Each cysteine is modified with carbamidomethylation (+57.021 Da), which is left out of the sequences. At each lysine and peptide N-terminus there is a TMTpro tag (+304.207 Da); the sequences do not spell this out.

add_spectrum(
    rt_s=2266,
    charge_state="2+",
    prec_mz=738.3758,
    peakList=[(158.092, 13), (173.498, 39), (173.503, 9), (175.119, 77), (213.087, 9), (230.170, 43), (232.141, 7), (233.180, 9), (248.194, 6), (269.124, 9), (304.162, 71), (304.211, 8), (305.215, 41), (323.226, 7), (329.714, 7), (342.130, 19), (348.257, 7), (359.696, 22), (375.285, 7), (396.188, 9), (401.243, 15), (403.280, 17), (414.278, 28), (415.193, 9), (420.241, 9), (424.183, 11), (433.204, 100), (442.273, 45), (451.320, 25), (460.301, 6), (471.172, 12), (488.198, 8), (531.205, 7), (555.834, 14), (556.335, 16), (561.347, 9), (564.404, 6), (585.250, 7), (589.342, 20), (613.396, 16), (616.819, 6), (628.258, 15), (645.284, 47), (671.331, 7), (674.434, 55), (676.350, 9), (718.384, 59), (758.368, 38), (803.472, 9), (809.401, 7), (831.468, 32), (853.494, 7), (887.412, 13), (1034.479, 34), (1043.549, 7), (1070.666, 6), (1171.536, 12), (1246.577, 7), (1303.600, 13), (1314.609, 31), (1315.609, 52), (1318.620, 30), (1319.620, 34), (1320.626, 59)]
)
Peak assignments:
175.119: y1 +R
304.162: y2 +E
433.204: y3 +E
645.284: y5 +PD
758.368: y6 +I
887.412: y7 +E
1034.479: y8 +F
442.273: b1 +H
589.342: b2 +F
718.384: b3 +E
831.468: b4 +I
1043.549: b6 +PD
158.092: y1-NH3
415.193: y3-H2O
531.205: y4-NH3
628.258: y5-NH3
414.278: a1
561.347: a2
803.472: a4
213.087: int. PD
342.130: int. PDE
471.172: int. PDEE
305.215: whole tag
Proposed sequence: HFEIPDEER (confidence 99%)
PTMs: only the fixed ones; Calculated mass: 1474.7377 Da; Matched intensity: 51%; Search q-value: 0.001; Protein match: Inositol polyphosphate 5-phosphatase OCRL (Ocrl, D3ZGS3); Organism: Rattus norvegicus; Observed mass: 1474.737 Da

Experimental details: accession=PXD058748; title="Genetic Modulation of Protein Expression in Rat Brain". The sample comes from Rattus norvegicus. Sample conditions: material: whole brain. Proteins were proteolysed with trypsin. Acquired on Orbitrap Fusion with HCD.